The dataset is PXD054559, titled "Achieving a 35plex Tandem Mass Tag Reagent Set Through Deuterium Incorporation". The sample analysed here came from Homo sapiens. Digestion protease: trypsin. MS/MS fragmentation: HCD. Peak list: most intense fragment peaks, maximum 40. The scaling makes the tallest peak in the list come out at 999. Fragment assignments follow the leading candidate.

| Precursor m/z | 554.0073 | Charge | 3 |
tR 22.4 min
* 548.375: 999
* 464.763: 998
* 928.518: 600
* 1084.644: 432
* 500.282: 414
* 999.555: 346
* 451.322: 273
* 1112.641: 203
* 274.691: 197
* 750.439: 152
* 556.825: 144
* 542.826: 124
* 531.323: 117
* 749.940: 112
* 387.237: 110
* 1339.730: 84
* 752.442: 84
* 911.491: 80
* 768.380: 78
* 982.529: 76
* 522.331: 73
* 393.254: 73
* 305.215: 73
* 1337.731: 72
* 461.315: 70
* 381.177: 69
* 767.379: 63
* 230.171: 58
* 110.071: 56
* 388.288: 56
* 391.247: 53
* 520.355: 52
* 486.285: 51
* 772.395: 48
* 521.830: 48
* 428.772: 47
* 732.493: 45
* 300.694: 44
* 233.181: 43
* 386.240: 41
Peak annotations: y1 +K[+304.2071] 451.322, y2 +P 548.375, y2^2 274.691, y4 +AI 732.493, b1 +[+304.2071]-R 461.315, b6 928.518, b6^2 464.763, b7 +A 999.555, b7^2 500.282, b8 +I 1112.641, b8^2 556.825, b2-NH3 531.323, b6-NH3 911.491, b7-NH3 982.529, a2 520.355, a8 1084.644, int PPAD 381.177, tag ion 305.215
Shortlist:
#1 [+304.2071]-RSPPADAIPK[+304.2071] | near certain
PTMs: a TMTpro tag on the N-terminus and a TMTpro tag on K10
Elemental formula: C62[13C]14H128N16[15N]4O20
Monoisotopic mass: 1658.9965 Da
Explained intensity: 77%
Bonds covered: 5 of 9
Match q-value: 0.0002
Order taken from the database: S2-D6